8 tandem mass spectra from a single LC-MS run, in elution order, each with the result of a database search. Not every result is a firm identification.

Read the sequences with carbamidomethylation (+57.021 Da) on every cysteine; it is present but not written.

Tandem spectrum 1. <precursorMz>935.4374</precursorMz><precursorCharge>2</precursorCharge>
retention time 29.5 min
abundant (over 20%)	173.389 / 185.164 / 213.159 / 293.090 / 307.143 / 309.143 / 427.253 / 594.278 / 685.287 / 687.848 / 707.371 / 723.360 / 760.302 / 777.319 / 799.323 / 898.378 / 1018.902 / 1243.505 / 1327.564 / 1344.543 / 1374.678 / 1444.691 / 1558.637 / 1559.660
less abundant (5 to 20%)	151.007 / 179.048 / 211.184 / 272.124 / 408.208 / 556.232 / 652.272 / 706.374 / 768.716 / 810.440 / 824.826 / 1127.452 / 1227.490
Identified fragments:
a2 185.164
b2 213.159
y3-H2O 272.124
b4 427.253
y5 556.232
y6 685.287
y7 799.323
y8 898.378
y11 1243.505
y12 1344.543
y14 1558.637
Match: LVVDVTCNAVNEEHAAE (99%)
Formula: C77H124N22O30S
Precursor error: +1.5 ppm
Precursor neutral mass: 1868.860 Da
Cleavage: one end was not made by the enzyme
Residues the ladder does not order: L1-V2, C7-A9, E13-E17

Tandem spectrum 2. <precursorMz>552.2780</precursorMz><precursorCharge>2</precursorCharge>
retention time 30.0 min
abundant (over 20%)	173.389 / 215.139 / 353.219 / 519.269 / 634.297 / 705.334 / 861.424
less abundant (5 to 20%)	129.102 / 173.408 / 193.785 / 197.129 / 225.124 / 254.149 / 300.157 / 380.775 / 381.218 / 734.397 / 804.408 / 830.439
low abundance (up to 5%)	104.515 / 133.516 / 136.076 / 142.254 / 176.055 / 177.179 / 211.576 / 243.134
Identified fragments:
y2-H2O 197.129
y2 215.139
b2-H2O 225.124
b2 243.134
b3 300.157
y7 804.408
y8 861.424
Match: LEGRNFGDVP (40%)
Precursor neutral mass: 1102.541 Da

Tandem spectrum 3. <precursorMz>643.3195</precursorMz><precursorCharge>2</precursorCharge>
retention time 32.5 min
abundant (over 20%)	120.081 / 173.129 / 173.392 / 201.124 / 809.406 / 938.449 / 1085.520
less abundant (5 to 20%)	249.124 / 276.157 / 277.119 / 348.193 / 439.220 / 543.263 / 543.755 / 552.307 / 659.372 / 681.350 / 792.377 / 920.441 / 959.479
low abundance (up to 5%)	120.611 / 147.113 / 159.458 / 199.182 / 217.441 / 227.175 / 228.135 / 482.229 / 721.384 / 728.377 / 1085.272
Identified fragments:
immonium F 120.081
y1 147.113
a2 173.129
b2 201.124
int(FE-CO) 249.124
y2 276.157
int(FE) 277.119
b3 348.193
y3 439.220
y8²⁺ 543.263
y4 552.307
y5 681.350
y6-NH3 792.377
y6 809.406
y7-H2O 920.441
y7 938.449
y8 1085.520
Match: SLFEQQ[+0.9840]LYQ[+0.9840]K (98%)
Formula: C59H88N12O20
Precursor error: +0.5 ppm
Precursor neutral mass: 1284.624 Da
Residues the ladder does not order: S1-L2

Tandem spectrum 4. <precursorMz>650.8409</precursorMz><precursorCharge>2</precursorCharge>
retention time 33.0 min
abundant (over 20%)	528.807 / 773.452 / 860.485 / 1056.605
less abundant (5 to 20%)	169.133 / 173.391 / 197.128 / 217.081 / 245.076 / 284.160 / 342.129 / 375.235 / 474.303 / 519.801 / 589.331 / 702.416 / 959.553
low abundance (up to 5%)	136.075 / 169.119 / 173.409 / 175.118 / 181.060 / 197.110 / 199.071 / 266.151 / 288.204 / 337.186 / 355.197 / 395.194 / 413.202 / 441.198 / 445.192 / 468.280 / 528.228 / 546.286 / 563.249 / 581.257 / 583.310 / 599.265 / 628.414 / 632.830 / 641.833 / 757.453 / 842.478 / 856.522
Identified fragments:
int(PV-CO) 169.133
y1 175.118
int(PV) 197.128
a2 217.081
b2 245.076
int(PVS-H2O) 266.151
int(PVS) 284.160
y2 288.204
b3 342.129
int(PVSA) 355.197
y3 375.235
a4 413.202
b4 441.198
int(PVSAL) 468.280
y4 474.303
y10-H2O²⁺ 519.801
b5 528.228
y10²⁺ 528.807
b6-H2O 581.257
int(PVSALD) 583.310
y5 589.331
b6 599.265
precursor-H2O²⁺ 641.833
y6 702.416
y7 773.452
y8-H2O 842.478
y8 860.485
y9 959.553
y10 1056.605
Match: DEPVSALDVSIR (99%)
Formula: C55H93N15O21
Precursor error: +0.2 ppm
Precursor neutral mass: 1299.667 Da
Cleavage: one end was not made by the enzyme
Residues the ladder does not order: D1-E2

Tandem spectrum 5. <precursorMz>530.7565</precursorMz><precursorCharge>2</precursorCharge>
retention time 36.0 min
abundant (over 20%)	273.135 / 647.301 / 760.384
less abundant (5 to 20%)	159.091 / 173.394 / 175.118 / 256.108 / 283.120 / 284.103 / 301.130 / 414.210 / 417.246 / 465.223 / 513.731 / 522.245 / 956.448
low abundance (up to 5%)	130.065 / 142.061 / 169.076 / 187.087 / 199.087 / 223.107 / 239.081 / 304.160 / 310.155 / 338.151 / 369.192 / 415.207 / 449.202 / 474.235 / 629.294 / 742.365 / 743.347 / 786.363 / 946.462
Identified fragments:
immonium W 159.091
y1 175.118
a2 273.135
b2-H2O 283.120
b2-NH3 284.103
b2 301.130
y2 304.160
b3 414.210
y3 417.246
y7-NH3²⁺ 465.223
precursor-NH3²⁺ 522.245
y5-H2O 629.294
y5 647.301
y6-H2O 742.365
y6-NH3 743.347
y6 760.384
y7 946.462
Match: NWLDDIER (99%)
Formula: C46H69N13O16
Precursor error: -0.1 ppm
Precursor neutral mass: 1059.498 Da
Cleavage: one end was not made by the enzyme
Residues the ladder does not order: none

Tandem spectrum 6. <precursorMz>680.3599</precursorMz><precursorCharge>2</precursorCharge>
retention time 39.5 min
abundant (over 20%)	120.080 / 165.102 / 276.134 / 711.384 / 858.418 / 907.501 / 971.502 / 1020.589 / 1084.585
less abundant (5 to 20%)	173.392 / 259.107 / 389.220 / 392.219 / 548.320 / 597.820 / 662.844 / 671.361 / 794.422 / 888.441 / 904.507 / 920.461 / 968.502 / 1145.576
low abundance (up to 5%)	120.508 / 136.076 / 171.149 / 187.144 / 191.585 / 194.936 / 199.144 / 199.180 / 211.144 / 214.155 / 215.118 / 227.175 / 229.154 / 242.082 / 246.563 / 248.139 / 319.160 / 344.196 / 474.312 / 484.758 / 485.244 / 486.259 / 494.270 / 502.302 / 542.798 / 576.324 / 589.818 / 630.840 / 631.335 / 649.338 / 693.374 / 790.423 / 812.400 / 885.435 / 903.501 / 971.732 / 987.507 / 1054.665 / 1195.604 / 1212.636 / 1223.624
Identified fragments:
immonium F 120.080
immonium Y 136.076
int(IL-CO) 199.180
int(PL) 211.144
int(IL) 227.175
a2 248.139
b2-NH3 259.107
b2 276.134
b3 389.220
y3 392.219
b7²⁺ 484.758
y7²⁺ 486.259
b4 502.302
y8²⁺ 542.798
y4 548.320
b9²⁺ 589.818
b5 649.338
precursor-H2O²⁺ 671.361
y5 711.384
y6-CH4SO 794.422
b6 812.400
y6 858.418
b7-CH4SO 904.507
y7-CH4SO 907.501
b7 968.502
y7 971.502
y8-CH4SO 1020.589
y8 1084.585
y9 1212.636
Match: FQILM[+15.9949]YRPLY (99%)
Formula: C66H98N14O15S
Precursor error: -0.3 ppm
Precursor neutral mass: 1358.705 Da
Cleavage: one end was not made by the enzyme
Residues the ladder does not order: P8-L9

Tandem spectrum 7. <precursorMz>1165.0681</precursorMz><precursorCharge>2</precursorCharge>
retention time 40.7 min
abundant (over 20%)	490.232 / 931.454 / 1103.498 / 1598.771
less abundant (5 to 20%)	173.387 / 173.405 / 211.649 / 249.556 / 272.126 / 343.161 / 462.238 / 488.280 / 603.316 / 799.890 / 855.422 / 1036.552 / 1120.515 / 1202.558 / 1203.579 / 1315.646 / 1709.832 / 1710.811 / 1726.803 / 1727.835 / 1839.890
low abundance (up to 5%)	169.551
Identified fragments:
b3 272.126
b4 343.161
a5 462.238
y4 488.280
b5 490.232
b6 603.316
y16²⁺ 799.890
y9 931.454
y11 1103.498
y12 1202.558
y13 1315.646
y16 1598.771
y17 1726.803
y18 1839.890
Match: DGVAFIQPGEIVGDGADEAQ[+0.9840]AIR (85%)
Formula: C100H157N27O37
Precursor error: -0.7 ppm
Precursor neutral mass: 2328.122 Da
Residues the ladder does not order: D1-V3, P8-E10, G13-D14, G15-A19, Q20-R23

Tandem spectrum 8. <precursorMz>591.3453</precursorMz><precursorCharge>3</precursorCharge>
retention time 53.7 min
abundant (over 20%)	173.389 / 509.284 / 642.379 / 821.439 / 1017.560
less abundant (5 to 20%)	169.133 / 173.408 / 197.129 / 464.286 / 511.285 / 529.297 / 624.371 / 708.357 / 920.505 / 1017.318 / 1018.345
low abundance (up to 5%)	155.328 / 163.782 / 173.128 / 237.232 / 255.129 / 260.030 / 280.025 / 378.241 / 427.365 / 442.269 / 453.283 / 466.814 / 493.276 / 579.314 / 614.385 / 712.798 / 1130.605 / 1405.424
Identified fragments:
int(PV-CO) 169.133
a2 173.128
int(PV) 197.129
int(LSQI) 442.269
y4 464.286
y9²⁺ 509.284
b5-H2O 511.285
b5 529.297
y5 579.314
a6 614.385
b6-H2O 624.371
b6 642.379
y6 708.357
y7 821.439
y8 920.505
y9 1017.560
Match: LSLSQILPVIEN[+0.9840]FGLK (98%)
Formula: C83H138N18O24
Precursor error: +0.5 ppm
Precursor neutral mass: 1771.014 Da
Residues the ladder does not order: L1-Q5, F13-K16

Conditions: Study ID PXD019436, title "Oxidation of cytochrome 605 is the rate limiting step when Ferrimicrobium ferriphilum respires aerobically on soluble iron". Species: Ferrimicrobium acidiphilum DSM 19497. Recorded for this sample: run type: fraction series; strain: DSM 19497; material: cells; fraction: basic reverse phase fraction 06. Cleavage enzyme: trypsin. Data were collected with HCD fragmentation on Orbitrap Fusion.